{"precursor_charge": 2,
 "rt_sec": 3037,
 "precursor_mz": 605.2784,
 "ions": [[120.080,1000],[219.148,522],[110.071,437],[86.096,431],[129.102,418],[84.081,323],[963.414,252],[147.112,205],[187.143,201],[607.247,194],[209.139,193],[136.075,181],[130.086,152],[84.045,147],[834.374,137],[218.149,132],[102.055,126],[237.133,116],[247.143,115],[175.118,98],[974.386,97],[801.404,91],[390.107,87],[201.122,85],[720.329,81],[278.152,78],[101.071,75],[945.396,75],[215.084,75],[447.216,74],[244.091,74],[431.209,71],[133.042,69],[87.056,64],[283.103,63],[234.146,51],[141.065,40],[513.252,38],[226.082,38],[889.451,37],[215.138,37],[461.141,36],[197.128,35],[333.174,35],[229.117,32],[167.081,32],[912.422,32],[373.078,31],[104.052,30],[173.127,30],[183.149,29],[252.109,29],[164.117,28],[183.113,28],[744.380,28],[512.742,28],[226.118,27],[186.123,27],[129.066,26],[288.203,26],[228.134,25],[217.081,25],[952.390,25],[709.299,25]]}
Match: FVENIC[Carbamidomethyl]NDAK
Estimated confidence: 90%
Modifications: carbamidomethylation on C6
Molecular formula: C51H80N14O18S
Backbone bonds with an ion: 8 of 9
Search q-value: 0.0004
Organism: Mytilus edulis
Neutral mass: 1208.542 Da
Order not shown by the fragments: F1-V2
Fragment annotation:
y1	147.11
y2	218.15
y3	333.17
y4	447.22
y5	607.25
y6	720.33
y7	834.37
y8	963.41
b2	247.14
y1-H2O	129.10
y1-NH3	130.09
y2-NH3	201.12
y8-H2O	945.40
a2	219.15
internal EN-H2O	226.08
internal NI	228.13
internal VE	229.12
internal EN	244.09
internal C[Carbamidomethyl]ND	390.11
internal C[Carbamidomethyl]NDA	461.14
imm(E-H2O)	84.05
imm(K-NH3)	84.08
imm(L/I)	86.10
imm(N)	87.06
imm(E)	102.06
imm(F)	120.08
imm(C(cam))	133.04

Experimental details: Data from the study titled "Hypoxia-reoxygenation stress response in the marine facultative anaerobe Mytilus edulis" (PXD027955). Source organism: Mytilus edulis. Conditions of this sample: material: digestive gland mitochondria; extract: phosphoprotein enrichment; treatment: normoxic control. For digestion, trypsin was used. The instrument used was Q Exactive.